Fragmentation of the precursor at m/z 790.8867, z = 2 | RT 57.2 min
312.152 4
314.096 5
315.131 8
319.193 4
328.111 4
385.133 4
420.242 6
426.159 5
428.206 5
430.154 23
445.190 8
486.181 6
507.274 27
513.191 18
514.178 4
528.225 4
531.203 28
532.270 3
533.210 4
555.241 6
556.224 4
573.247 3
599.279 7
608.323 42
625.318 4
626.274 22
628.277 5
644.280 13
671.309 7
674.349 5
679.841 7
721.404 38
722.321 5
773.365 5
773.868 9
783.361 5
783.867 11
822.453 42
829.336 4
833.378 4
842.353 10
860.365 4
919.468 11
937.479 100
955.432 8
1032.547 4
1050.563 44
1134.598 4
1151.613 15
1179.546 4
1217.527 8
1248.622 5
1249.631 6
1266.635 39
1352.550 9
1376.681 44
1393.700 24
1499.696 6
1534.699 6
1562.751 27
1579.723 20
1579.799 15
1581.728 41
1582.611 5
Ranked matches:
1. DAQDTIDTLTSTATK 99%
Modified residues: none; Matched intensity: 65%; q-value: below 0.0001; Measured neutral mass: 1579.759 Da
Fragment assignments:
315.131,b3+
319.193,y3+
420.242,y4+
430.154,b4+
445.190,DTID internal
507.274,y5+
513.191,b5-H2O+
514.178,b5-NH3+
531.203,b5+
608.323,y6+
626.274,b6-H2O+
644.280,b6+
721.404,y7+
822.453,y8+
842.353,b8-H2O+
860.365,b8+
919.468,y9-H2O+
937.479,y9+
955.432,b9-H2O+
1032.547,y10-H2O+
1050.563,y10+
1151.613,y11+
1248.622,y12-H2O+
1249.631,y12-H2O+ M+1
1266.635,y12+
1376.681,y13-H2O+

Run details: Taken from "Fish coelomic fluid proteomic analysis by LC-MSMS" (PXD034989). Digest: trypsin. Instrument = timsTOF Pro.